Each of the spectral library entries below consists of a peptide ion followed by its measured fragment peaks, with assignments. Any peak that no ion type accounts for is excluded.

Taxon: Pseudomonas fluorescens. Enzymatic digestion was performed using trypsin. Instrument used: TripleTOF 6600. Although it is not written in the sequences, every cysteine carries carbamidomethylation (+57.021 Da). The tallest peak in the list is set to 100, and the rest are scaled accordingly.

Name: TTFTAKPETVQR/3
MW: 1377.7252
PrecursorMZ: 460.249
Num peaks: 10
120.081 6 F immonium
203.100 14 b2+
503.287 3 y4+
594.304 3 b11-NH3++
632.339 3 y5+
729.388 77 y6+
928.517 6 y8+
1029.562 7 y9+
1176.631 100 y10+
1277.691 4 y11+
Confidence in the match: confident, 99%

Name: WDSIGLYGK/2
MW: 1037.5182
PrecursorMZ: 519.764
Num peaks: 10
86.097 2 L/I immonium
159.092 5 W immonium
204.133 1 y2+
302.111 3 b2+
367.197 2 y3+
537.298 6 y5+
650.384 3 y6+
737.417 24 y7+
852.442 15 y8+
1038.525 100 precursor+
Confidence in the match: confident, 99%

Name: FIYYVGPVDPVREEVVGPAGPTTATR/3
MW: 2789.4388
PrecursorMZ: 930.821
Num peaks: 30
86.097 3 L/I immonium
120.081 2 F immonium
136.077 3 Y immonium
233.166 6 a2+
261.161 7 b2+
299.142 3 int(YY-CO)
327.135 3 int(YY)
424.223 8 b3+
559.290 4 a4+
587.284 8 b4+
646.351 4 y6+
658.359 3 a5+
686.353 10 b5+
703.370 8 y7+
743.377 4 b6+
774.405 2 y8+
871.462 19 y9+
917.484 1 y18-H2O++
928.487 22 y10+
1027.555 11 y11+
1126.619 3 y12+
1184.120 3 y23++
1265.654 2 y24++
1384.709 1 y14+
1736.930 41 y17+
1851.959 2 y18+
1862.957 5 b16+
2048.079 11 y20+
2105.100 100 y21+
2204.172 41 y22+
Confidence in the match: confident, 99%

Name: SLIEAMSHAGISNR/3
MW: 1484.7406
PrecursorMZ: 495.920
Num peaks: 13
86.098 59 L/I immonium
173.129 47 a2+
201.124 38 b2+
296.195 6 b3-H2O+
314.208 8 b3+
489.273 27 y4+
546.297 14 y5+
586.780 32 y11++
617.328 11 y6+
754.397 8 y7+
841.435 10 y8+
1043.500 15 y10+
1285.630 100 y12+
Confidence in the match: confident, 99%